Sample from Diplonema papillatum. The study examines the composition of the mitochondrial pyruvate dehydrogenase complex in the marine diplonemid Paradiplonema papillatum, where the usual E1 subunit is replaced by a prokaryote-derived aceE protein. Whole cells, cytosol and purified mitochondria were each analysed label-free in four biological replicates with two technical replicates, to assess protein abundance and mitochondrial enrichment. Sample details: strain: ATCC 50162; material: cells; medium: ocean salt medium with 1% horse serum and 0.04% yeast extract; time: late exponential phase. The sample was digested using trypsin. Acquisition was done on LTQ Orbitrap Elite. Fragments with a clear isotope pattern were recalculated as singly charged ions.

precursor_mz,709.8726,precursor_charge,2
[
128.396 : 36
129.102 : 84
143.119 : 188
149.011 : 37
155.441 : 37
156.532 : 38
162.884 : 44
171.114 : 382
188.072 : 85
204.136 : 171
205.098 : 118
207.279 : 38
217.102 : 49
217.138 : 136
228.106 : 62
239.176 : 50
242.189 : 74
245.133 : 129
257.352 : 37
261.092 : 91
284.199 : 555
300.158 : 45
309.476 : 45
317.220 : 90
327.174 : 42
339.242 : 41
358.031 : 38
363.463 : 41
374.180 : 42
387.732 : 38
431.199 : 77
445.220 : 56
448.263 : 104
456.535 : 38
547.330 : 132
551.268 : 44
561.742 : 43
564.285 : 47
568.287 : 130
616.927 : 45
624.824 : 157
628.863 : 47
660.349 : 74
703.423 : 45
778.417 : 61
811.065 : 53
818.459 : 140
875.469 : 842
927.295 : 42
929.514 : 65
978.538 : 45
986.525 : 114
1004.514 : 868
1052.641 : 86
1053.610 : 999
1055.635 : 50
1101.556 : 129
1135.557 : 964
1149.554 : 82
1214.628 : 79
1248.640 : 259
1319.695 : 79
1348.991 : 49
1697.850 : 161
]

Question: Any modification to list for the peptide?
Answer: Yes, this peptide carries deamidation on N7.

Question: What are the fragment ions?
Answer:
m/z 129.102: y1-18
m/z 143.119: a2
m/z 171.114: b2
m/z 204.136: y2
m/z 217.138: internal-IM-28
m/z 245.133: internal-IM
m/z 261.092: internal-ME
m/z 284.199: b3
m/z 317.220: y3
m/z 374.180: internal-IME
m/z 431.199: internal-IMEG
m/z 448.263: y4
m/z 547.330: y5
m/z 568.287: y11(2+)
m/z 624.824: y12(2+)
m/z 660.349: y13(2+)
m/z 703.423: y7
m/z 818.459: y8
m/z 875.469: y9
m/z 1004.514: y10
m/z 1135.557: y11
m/z 1248.640: y12
m/z 1319.695: y13

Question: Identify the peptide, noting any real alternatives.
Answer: VAIMEGN[Deamidated]GVVMLGK - 99%

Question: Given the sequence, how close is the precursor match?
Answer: By calculation the m/z is 709.8727, which means an error of -0.2 ppm.

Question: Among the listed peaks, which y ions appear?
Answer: y2, y3, y4, y5, y7, y8, y9, y10, y11, y12 and y13.

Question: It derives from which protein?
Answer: Elongation factor 1 alpha-like protein (C1K9U9), residues 434 to 447.

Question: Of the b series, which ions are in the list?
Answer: b2 and b3.